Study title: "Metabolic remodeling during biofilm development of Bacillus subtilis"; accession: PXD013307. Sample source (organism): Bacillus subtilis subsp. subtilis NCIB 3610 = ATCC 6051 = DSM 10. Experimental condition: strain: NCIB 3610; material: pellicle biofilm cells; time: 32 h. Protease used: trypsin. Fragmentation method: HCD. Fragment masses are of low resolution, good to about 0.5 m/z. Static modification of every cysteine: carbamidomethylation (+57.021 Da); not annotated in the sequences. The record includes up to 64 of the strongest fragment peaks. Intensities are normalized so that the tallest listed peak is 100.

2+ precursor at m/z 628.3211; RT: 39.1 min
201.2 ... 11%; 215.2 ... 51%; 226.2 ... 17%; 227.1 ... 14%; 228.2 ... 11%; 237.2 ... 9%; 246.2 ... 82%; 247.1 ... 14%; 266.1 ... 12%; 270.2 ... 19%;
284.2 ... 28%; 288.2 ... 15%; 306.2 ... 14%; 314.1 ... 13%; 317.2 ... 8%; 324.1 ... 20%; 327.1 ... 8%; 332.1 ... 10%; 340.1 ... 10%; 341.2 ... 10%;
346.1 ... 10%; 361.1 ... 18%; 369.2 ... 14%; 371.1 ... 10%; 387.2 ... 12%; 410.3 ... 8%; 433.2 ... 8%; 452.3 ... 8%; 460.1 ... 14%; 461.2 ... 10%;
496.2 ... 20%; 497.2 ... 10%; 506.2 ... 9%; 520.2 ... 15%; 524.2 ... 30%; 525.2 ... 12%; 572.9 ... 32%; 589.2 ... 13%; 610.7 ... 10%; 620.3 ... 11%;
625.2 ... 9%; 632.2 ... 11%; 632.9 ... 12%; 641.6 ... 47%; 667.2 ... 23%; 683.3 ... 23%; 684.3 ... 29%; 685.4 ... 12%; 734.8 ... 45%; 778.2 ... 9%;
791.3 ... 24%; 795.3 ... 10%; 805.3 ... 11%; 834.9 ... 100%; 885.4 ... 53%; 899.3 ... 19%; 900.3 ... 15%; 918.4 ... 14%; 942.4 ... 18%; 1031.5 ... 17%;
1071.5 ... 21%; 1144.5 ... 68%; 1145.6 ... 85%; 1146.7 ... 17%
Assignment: AIEFQFSTGQK
Conf.: 0.90
PTMs: none
Molecular formula: C57H86N14O18
Precursor mass error: +2.5 ppm
Matched intensity: 11%
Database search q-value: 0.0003
Source protein: Intracellular proteinase inhibitor (ipi, P39804)
Neutral mass: 1254.628 Da
Explained peaks: 332.1 y3; 433.2 y4; 520.2 y5; 667.2 y6; 795.3 y7; 942.4 y8; 1071.5 y9; 314.1 b3; 589.2 b5; 805.3 b7-H2O